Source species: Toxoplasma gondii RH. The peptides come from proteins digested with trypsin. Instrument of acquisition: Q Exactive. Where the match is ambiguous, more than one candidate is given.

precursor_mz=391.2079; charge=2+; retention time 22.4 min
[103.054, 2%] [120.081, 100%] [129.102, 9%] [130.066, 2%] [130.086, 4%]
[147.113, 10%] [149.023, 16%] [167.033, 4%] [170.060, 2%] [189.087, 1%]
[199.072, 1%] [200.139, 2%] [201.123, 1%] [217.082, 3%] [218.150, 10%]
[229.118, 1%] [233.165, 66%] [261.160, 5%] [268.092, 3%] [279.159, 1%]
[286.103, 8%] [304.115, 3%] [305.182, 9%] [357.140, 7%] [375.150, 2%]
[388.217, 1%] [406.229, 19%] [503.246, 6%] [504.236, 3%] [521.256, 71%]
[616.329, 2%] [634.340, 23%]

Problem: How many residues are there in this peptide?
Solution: Length: 7 residues.

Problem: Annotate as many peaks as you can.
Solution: F immonium at 120.081, y1-H2O at 129.102, y1-NH3 at 130.086, y1 at 147.113, internal TS at 189.087, internal DT-H2O at 199.072, y2-H2O at 200.139, y2-NH3 at 201.123, internal DT at 217.082, y2 at 218.150, internal ID at 229.118, a2 at 233.165, b2 at 261.160, internal DTS-H2O at 286.103, internal DTS at 304.115, y3 at 305.182, internal DTSA at 375.150, y4-H2O at 388.217, y4 at 406.229, y5-H2O at 503.246, y5 at 521.256, y6-H2O at 616.329, y6 at 634.340

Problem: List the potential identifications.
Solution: {"FIDTSAK": 0.99}

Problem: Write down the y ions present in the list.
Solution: y1, y2, y3, y4, y5 and y6.

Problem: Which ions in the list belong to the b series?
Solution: b2.

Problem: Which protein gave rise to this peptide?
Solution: 60S ribosomal protein L3, putative (BN1205_068250, B9PMX8), residues 357 to 363.